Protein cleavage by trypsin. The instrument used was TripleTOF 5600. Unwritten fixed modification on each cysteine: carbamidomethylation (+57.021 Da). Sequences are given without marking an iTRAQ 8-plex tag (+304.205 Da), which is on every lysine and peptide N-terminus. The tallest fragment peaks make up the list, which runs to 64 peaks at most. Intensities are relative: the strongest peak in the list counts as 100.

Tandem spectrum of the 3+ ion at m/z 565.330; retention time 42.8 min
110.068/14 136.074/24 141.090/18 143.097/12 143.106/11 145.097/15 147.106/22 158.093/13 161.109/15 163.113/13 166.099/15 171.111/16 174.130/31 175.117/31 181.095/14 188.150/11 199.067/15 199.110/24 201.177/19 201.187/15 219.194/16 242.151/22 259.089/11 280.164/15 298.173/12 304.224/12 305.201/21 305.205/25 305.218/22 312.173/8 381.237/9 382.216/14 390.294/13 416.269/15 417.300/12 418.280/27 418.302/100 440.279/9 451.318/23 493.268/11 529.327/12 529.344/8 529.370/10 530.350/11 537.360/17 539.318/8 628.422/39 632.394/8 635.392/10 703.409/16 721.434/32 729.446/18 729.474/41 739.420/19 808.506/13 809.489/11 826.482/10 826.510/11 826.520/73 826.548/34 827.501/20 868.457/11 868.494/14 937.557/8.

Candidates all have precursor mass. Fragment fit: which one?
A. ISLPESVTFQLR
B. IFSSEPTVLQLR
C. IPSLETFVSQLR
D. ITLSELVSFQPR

Final answer: B, IFSSEPTVLQLR.

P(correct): 99%
Fragment annotation: {"y1-NH3": 158.093, "y1": 175.117, "internal PTV-H2O": 280.164, "internal PTV": 298.173, "a1": 390.294, "y3": 416.269, "b1": 418.302, "y4": 529.344, "a2": 537.360, "internal PTVLQ": 539.318, "y5": 628.422, "y6": 729.474, "b4": 739.420, "y7-H2O": 808.506, "y7-NH3": 809.489, "y7": 826.510, "b5": 868.457, "y8-H2O": 937.557}